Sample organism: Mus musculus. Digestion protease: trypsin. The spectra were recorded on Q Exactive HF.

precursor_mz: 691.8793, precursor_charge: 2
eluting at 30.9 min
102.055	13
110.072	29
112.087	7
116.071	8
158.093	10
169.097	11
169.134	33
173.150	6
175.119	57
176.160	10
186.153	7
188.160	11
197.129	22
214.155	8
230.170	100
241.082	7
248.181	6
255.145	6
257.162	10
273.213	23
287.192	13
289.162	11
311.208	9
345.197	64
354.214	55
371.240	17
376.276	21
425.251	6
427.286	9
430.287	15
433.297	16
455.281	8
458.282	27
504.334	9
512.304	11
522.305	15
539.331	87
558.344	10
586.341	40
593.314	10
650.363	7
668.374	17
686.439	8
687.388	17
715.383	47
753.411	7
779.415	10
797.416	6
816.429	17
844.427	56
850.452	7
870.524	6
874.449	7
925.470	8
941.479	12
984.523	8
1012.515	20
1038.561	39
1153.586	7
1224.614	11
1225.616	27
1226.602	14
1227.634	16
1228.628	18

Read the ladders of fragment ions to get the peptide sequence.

The neutral mass of the precursor (m/z 691.8793, 2+) is 1381.744 Da.

Beginning at water plus a proton (19.018), read the y ions from the C-terminus:
y1 175.119: +156.101 = R
y3 371.240: +196.121 = a gap that fits P + V (order open)
y5 539.331: +168.091 = a gap that fits A + P (order open)
y6 668.374: +129.043 = E
y7 797.416: +129.042 = E
y8 925.470: +128.054 = Q
y9 1038.561: +113.091 = L/I
From the last y ion to the intact peptide (MH+): 344.19 = D with the terminal +229.16

b ions read from the N-terminal end; the starting point is a proton (1.007):
b1 345.197: +344.190 = D with the terminal +229.16
b2 458.282: +113.085 = L/I
b3 586.341: +128.059 = Q
b4 715.383: +129.042 = E
b5 844.427: +129.044 = E
b6 941.479: +97.052 = P
b7 1012.515: +71.036 = A
From the last b ion up to MH+ less water: 352.23 = an unresolved gap

That gives [TMT6plex]-DLQEEPA[196.121]R; these steps do not settle the rest. I and L are not distinguished.

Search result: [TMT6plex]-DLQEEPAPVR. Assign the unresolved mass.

196.121: PV, 196.121 by calculation
The whole peptide comes to 1381.740 Da, against 1381.744 measured.

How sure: 99%
Matched peaks:
102.055,imm(E)
112.087,imm(R-17)
158.093,y1-17
169.097,PA internal
169.134,PV-28 internal
175.119,y1
197.129,PV internal
230.170,intact tag
257.162,y2-17
345.197,b1
354.214,y3-17
371.240,y3
425.251,y4-17
430.287,a2
458.282,b2
522.305,y5-17
539.331,y5
558.344,a3
586.341,b3
650.363,y6-18
668.374,y6
687.388,a4
715.383,b4
797.416,y7
816.429,a5
844.427,b5
925.470,y8
941.479,b6
984.523,a7
1012.515,b7
1038.561,y9
Looks chimeric with: [TMT6plex]-GPAGPSGPVGK[TMT6plex] (2+), giving y1 376.276, y2 433.297, b3 455.281, b4 512.304, y5 686.439, b7 753.411, y7 870.524